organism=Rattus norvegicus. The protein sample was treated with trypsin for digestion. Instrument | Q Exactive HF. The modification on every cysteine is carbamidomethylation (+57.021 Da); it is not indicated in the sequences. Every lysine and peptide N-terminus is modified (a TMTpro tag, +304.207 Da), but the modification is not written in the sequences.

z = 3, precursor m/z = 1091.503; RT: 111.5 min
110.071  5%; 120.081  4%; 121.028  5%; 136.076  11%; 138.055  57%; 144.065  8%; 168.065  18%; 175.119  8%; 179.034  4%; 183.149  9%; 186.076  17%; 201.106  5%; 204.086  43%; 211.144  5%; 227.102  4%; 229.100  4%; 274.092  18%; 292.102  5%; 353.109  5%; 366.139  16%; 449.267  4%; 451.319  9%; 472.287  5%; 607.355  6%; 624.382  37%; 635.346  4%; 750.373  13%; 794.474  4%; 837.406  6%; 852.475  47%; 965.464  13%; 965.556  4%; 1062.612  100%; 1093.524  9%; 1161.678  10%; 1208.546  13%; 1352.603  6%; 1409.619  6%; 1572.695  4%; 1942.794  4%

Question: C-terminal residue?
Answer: Arginine [R].

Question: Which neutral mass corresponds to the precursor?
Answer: In daltons, 3271.487, from (m/z − 1.00728) × 3.

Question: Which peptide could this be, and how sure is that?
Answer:
#1 GSWDSQQDGSGYES[Phospho]DGAVPLPMPGPVVR (0.98)

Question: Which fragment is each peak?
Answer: 175.119 y1, 624.382 y6, 852.475 y8, 965.556 y9, 1062.612 y10, 1161.678 y11, 449.267 b2, 635.346 b3, 750.373 b4, 837.406 b5, 965.464 b6, 1093.524 b7, 1208.546 b8, 1352.603 b10, 1409.619 b11, 1572.695 b12, 1942.794 b16-H3PO4, 607.355 a3, 183.149 internal-PL-CO, 201.106 internal-PM-CO, 211.144 internal-PL, 229.100 internal-PM, 136.076 immonium Y

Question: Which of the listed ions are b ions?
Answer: b2, b3, b4, b5, b6, b7, b8, b10, b11 and b12.